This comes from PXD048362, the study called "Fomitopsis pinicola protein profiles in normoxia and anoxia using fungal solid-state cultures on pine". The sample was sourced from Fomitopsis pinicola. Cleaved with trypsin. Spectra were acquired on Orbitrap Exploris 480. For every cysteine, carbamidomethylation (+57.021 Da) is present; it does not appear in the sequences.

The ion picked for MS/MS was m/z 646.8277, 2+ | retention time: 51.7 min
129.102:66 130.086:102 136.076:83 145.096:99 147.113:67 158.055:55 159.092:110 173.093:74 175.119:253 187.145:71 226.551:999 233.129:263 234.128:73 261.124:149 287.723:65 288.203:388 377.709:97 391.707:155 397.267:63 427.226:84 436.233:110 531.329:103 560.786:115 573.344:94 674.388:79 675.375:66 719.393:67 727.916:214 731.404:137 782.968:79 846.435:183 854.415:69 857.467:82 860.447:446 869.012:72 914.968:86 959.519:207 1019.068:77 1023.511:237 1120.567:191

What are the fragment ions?
175.119 → y1
288.203 → y2
674.388 → y6
860.447 → y8
1023.511 → y9
1120.567 → y10
560.786 → y10++
173.093 → b2
145.096 → a2
136.076 → Imm-Y

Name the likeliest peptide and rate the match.
1. ATPYGETLGDLR | 0.98